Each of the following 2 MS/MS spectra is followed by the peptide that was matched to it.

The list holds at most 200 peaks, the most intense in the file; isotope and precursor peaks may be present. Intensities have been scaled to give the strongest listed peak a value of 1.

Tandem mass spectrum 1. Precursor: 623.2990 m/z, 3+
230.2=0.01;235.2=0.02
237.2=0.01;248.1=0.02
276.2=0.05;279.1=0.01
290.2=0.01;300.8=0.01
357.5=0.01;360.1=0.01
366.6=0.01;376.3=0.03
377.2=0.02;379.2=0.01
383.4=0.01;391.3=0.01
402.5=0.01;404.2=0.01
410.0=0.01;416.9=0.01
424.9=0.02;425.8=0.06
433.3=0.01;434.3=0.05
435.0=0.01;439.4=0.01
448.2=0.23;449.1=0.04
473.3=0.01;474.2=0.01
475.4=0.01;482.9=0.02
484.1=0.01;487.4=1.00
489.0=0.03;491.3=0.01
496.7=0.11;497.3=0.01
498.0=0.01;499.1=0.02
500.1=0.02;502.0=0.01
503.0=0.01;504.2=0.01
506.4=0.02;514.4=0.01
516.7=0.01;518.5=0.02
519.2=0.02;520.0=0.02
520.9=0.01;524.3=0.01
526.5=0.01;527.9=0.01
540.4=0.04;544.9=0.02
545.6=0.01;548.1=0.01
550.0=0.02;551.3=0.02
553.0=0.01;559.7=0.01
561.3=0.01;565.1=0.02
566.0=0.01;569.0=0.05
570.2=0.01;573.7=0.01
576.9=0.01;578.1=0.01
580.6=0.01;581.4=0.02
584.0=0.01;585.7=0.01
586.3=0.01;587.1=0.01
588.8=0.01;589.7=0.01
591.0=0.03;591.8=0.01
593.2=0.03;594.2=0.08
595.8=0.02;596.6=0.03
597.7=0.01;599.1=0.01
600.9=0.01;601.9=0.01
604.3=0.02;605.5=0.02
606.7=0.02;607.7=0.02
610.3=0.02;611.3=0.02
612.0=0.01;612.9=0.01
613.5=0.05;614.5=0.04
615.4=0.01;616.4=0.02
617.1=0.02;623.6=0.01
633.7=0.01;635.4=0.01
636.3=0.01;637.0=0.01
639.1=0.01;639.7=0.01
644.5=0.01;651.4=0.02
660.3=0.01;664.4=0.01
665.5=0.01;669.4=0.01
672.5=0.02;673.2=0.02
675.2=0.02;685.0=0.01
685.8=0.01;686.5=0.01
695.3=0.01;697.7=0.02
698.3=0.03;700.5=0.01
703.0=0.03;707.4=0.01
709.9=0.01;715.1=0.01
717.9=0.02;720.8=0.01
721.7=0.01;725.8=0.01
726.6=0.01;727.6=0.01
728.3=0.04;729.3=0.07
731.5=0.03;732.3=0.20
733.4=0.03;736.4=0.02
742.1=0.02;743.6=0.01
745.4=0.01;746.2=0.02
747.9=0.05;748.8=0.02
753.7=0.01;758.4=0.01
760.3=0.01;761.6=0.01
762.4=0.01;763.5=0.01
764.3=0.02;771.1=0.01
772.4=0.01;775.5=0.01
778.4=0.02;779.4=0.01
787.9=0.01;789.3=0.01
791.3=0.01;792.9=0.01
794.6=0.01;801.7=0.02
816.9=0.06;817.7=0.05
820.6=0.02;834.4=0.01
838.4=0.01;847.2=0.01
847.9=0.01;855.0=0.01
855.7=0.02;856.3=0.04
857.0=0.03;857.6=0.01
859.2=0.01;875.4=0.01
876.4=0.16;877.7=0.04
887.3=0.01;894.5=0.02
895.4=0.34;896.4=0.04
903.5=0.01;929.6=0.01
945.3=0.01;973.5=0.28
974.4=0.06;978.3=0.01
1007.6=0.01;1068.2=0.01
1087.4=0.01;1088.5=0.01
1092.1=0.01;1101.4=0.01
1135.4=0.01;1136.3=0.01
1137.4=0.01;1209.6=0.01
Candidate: [TMT6plex]-FPSGNYPPC[Carbamidomethyl]LDDTR (confidence 99%)
Elemental formula: C79[13C]4H123N20[15N]O26S | Mass error: -1.2 ppm | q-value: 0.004 | Residues whose order the peaks leave open: F1-N5, P8-L10, T13-R14
Fragment ions: 276.2 y2; 448.2 b6²⁺; 487.4 y8²⁺; 496.7 b7²⁺; 506.4 y4; 569.0 y9²⁺; 732.3 b5; 733.4 b5 13C; 876.4 y7; 895.4 b6; 896.4 b6 13C; 973.5 y8; 974.4 y8 13C

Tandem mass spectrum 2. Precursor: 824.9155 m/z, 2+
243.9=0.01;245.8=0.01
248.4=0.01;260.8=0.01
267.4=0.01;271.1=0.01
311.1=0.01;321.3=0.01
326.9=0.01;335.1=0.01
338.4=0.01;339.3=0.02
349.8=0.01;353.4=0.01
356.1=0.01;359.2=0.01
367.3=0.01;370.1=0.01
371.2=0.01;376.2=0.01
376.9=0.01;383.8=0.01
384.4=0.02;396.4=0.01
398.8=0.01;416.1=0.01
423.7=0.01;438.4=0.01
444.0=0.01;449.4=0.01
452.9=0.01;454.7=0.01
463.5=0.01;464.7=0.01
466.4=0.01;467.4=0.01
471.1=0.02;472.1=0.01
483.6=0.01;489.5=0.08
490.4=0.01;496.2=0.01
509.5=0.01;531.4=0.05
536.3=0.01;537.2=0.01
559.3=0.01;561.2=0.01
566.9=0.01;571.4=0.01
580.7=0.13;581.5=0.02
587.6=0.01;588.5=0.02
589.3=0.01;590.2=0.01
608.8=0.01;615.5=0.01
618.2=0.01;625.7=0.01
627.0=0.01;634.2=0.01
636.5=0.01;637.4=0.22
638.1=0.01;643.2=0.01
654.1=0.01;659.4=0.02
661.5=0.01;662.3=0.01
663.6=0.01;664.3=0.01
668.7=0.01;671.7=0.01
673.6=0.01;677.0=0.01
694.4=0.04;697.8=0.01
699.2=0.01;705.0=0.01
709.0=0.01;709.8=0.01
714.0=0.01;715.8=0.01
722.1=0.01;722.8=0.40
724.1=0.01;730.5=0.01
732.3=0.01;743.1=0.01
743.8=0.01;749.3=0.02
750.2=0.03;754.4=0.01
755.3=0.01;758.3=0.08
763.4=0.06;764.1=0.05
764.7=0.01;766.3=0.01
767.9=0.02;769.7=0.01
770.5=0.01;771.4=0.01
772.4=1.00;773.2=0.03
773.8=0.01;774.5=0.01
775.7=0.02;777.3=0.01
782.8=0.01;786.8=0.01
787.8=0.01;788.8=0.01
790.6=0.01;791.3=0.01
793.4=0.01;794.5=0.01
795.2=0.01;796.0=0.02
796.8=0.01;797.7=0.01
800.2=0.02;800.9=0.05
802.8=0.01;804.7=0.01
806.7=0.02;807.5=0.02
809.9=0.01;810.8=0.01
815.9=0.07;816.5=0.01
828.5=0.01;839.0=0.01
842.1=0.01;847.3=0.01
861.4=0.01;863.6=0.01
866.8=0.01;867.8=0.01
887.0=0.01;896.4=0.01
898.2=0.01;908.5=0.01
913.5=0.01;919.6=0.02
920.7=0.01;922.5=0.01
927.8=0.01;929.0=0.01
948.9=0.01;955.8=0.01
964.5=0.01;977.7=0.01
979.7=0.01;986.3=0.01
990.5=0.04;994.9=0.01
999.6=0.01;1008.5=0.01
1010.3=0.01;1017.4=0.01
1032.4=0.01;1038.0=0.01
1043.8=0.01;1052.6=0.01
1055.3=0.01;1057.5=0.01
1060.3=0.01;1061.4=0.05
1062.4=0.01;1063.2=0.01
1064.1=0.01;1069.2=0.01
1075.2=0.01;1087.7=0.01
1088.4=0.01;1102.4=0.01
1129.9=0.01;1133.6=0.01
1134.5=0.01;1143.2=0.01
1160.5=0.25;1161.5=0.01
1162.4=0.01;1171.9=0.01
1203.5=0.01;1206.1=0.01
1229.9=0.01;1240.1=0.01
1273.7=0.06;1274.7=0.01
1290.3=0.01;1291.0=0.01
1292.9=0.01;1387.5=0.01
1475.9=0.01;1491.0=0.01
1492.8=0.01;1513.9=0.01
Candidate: [TMT6plex]-EDSTQEAAVLNGVS (confidence 90%)
Elemental formula: C65[13C]4H114N17[15N]O28 | Mass error: +0.6 ppm | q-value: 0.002 | Residues whose order the peaks leave open: E1-E6, L10-S14
Fragment ions: 471.1 y5-H2O; 489.5 y5; 490.4 y5 13C; 772.4 b5-H2O; 773.2 b5-H2O 13C; 815.9 precursor-H2O²⁺; 919.6 b6; 920.7 b6 13C; 990.5 b7; 1061.4 b8; 1062.4 b8 13C; 1160.5 b9; 1161.5 b9 13C

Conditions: The study's record names Homo sapiens and Mus musculus. Enzyme: trypsin. Fragmentation: CID. Expect fragment mass errors of up to 0.5 m/z.